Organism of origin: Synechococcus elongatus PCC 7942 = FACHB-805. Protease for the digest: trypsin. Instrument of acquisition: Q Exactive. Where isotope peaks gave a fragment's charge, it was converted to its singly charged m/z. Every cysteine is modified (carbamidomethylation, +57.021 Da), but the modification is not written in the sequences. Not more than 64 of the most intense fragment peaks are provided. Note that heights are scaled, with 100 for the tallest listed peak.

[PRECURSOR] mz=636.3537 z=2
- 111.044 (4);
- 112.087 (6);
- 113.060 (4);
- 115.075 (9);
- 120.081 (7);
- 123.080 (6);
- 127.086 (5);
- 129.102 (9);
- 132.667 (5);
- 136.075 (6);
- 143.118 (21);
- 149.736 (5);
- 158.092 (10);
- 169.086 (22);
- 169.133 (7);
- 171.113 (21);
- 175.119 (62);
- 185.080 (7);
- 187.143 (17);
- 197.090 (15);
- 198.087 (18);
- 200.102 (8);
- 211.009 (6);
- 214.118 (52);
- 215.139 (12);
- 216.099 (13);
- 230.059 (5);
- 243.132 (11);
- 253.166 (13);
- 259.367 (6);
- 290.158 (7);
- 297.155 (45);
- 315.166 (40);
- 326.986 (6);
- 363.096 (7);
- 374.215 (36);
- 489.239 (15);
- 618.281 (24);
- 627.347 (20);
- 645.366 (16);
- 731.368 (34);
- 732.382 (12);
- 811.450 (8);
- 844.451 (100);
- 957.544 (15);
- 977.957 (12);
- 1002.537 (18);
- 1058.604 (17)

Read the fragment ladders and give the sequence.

Charge 2+ and m/z 636.3537 put the neutral mass of the precursor at 1270.693 Da.

Stepping through the y ions from the C-terminus, beginning from water plus a proton (19.018):
y1 175.119: +156.101 = R
y3 374.215: +199.096 = perhaps A + Q (order unknown)
y4 489.239: +115.024 = D
y5 618.281: +129.042 = E
y6 731.368: +113.087 = L/I
y7 844.451: +113.083 = L/I
y8 957.544: +113.093 = L/I
Interval from the last y ion to the full peptide (MH+): 314.16 = perhaps K + W, or Q + W (order unknown)

Stepping through the b ions from the N-terminus, beginning from a proton (1.007):
b2 214.118: +213.111 = perhaps G + R, or N + V (order unknown)
b3 315.166: +101.048 = T

Together the steps give <213.111>TLLLED<199.096>R, with each open stretch written as its mass. Mass does not tell L from I, so L stands for either.

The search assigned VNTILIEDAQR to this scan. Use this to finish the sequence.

VN weighs 213.111, for the gap of 213.111.
AQ weighs 199.096, for the gap of 199.096.
Total: 1270.688 Da calculated, 1270.693 Da from the precursor.

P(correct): 0.99
Assigned peaks:
* 112.087 = Imm-R-NH3
* 158.092 = y1-NH3
* 175.119 = y1
* 187.143 = int. TI-CO
* 197.090 = b2-NH3
* 198.087 = int. NT-H2O
* 200.102 = int. AQ
* 214.118 = b2
* 215.139 = int. TI
* 216.099 = int. NT
* 243.132 = int. IE
* 297.155 = b3-H2O
* 315.166 = b3
* 374.215 = y3
* 489.239 = y4
* 618.281 = y5
* 627.347 = parent-H2O 2+
* 731.368 = y6
* 844.451 = y7
* 957.544 = y8